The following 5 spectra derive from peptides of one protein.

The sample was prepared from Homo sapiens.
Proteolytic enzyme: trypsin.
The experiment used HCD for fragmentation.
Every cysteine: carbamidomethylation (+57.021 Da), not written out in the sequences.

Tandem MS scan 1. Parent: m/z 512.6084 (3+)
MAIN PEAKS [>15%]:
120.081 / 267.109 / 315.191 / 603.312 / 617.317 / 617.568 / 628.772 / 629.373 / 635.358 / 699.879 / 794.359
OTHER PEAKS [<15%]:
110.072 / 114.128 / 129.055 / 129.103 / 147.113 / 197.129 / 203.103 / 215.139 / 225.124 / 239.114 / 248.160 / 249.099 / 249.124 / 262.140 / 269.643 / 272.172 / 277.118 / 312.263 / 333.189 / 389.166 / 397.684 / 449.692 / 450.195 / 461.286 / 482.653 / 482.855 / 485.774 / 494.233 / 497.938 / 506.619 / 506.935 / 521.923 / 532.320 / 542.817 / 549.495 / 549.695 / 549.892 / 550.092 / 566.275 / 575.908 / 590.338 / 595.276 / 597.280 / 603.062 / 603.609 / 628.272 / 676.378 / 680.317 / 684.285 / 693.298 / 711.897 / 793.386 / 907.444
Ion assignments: y3 = 333.19, y4 = 461.29, y5 = 532.32, y6 = 629.37, y6++ = 315.19, y9++ = 485.77, y11++ = 635.36, y12++ = 699.88, b2 = 267.11, b4 = 566.28, b5 = 680.32, b6 = 794.36, b6++ = 397.68, b7 = 907.44, b2-H2O = 249.10, b6-NH3++ = 389.17, a2 = 239.11, precursor-NH3+++ = 506.94, immonium H = 110.07
Interpretation: HEWLNNLPAKASR
Probability: 99%

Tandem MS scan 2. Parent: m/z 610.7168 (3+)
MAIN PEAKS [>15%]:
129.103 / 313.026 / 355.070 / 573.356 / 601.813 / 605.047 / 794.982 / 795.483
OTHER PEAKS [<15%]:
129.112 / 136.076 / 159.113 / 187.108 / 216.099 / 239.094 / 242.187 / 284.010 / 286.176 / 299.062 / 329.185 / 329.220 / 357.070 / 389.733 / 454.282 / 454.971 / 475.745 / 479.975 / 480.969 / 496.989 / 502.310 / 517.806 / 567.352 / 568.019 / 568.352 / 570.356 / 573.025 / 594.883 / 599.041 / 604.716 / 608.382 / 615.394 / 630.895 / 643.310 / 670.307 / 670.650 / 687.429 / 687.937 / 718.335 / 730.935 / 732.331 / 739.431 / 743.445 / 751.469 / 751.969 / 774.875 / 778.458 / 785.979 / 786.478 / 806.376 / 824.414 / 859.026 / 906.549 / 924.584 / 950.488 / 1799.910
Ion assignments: y4 = 502.31, y5 = 615.39, y6 = 778.46, y6++ = 389.73, y7 = 906.55, y8++ = 517.81, y10++ = 630.90, y11++ = 687.43, y12++ = 751.47, y13++ = 794.98, y14++ = 859.03, y14+++ = 573.03, b2 = 242.19, b3 = 329.22, b5 = 570.36, b8 = 924.58, b10++ = 608.38, y1-H2O = 129.10, y13-H2O++ = 785.98, y13-NH3++ = 786.48, b8-NH3++ = 454.28, precursor-H2O+++ = 604.72, precursor-NH3+++ = 605.05, internal-SQL = 329.19, immonium R = 129.11, immonium Y = 136.08, y11++ 13C = 687.94, y13++ 13C = 795.48
Interpretation: LKSQLLLQKYIAQRK
Probability: 99%

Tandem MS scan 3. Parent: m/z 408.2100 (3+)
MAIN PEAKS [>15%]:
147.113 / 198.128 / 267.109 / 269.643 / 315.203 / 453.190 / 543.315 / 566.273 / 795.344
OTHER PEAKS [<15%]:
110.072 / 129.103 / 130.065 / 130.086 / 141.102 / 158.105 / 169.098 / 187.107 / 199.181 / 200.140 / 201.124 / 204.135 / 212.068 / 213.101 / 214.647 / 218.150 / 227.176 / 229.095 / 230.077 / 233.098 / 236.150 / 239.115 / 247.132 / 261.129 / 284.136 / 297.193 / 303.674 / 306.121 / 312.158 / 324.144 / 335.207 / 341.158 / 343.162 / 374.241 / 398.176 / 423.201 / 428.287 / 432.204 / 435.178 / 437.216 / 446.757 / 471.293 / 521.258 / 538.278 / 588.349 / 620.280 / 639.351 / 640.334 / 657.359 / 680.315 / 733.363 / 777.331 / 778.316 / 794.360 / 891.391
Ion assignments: y1 = 147.11, y2 = 218.15, y3 = 315.20, y3++ = 158.11, y4 = 428.29, y4++ = 214.65, y5 = 543.32, y6 = 657.36, b2 = 267.11, b3 = 453.19, b4 = 566.27, b5 = 680.32, b6 = 795.34, b6++ = 398.18, y1-H2O = 129.10, y1-NH3 = 130.09, y2-H2O = 200.14, y2-NH3 = 201.12, y3-H2O = 297.19, y6-NH3 = 640.33, b3-H2O = 435.18, b6-H2O = 777.33, b6-NH3 = 778.32, a2 = 239.12, a4 = 538.28, internal-PA-CO = 141.10, internal-PA = 169.10, internal-NN(deam) = 230.08, internal-LNN(deam) = 343.16, immonium H = 110.07
Interpretation: HEWLNN(deam)LPAK
Probability: 90%

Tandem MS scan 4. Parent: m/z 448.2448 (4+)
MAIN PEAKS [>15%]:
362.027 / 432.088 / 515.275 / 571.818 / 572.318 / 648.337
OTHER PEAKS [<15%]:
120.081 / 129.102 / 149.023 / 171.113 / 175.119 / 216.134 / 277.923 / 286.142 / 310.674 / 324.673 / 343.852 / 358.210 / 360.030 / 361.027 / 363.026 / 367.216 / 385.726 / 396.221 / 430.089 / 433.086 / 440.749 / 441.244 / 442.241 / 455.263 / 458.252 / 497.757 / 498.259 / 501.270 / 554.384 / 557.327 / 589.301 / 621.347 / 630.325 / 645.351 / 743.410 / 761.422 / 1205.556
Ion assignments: y1 = 175.12, y3 = 458.25, y4 = 557.33, y6++ = 385.73, y8++ = 515.28, y8+++ = 343.85, y9++ = 571.82, y10++ = 645.35, b2 = 216.13, b5 = 501.27, b6 = 648.34, b6++ = 324.67, b7 = 761.42, y7-NH3++ = 441.24, b6-H2O = 630.33, b7-H2O = 743.41, internal-VA = 171.11, internal-VAD = 286.14, immonium F = 120.08, y9++ 13C = 572.32
Interpretation: SKVADFLMQGRVPWR
Probability: 99%

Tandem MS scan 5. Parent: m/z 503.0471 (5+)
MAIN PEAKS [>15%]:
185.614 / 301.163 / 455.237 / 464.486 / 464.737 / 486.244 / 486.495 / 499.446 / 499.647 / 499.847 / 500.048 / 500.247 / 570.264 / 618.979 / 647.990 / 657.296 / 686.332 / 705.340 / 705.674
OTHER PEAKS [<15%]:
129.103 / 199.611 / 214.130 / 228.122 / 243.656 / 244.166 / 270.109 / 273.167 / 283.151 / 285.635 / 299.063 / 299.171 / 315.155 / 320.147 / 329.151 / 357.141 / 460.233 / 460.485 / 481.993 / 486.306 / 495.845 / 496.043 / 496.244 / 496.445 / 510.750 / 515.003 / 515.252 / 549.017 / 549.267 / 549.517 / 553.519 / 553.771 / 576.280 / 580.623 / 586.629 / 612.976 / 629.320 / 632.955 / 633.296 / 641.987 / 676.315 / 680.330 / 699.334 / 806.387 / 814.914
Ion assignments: y2 = 244.17, y5 = 486.31, y5++ = 243.66, y11++ = 629.32, y14++ = 814.91, y15+++ = 586.63, y16+++ = 618.98, y17+++ = 647.99, y18+++ = 686.33, y19+++ = 705.34, b2 = 214.13, b3 = 301.16, b4++ = 199.61, b5 = 455.24, b5++ = 228.12, b6 = 570.26, b6++ = 285.64, b7 = 657.30, b7++ = 329.15, y1-H2O = 129.10, y6-H2O++ = 299.17, b3-H2O = 283.15, b7-H2O++ = 320.15, a3 = 273.17, precursor-H2O^5 = 499.45, precursor-NH3^5 = 499.65, internal-PGD = 270.11, internal-SPGD = 357.14, precursor-NH3^5 13C = 499.85, precursor-NH3^5 13C2 = 500.05, precursor-NH3^5 13C3 = 500.25, y19+++ 13C = 705.67
Interpretation: RGSPGDSPEENKERVEEEGGKPK
Probability: 99%

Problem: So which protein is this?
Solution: Myosin light chain kinase 3 (MYLK3, Q32MK0).

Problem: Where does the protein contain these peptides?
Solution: SKVADFLMQGRVPWR (135-149), RGSPGDSPEENKERVEEEGGKPK (150-172), HEWLNNLPAK (767-776), HEWLNNLPAKASR (767-779), LKSQLLLQKYIAQRK (784-798).

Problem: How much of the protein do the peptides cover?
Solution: Covered residues: 66/819 (8%).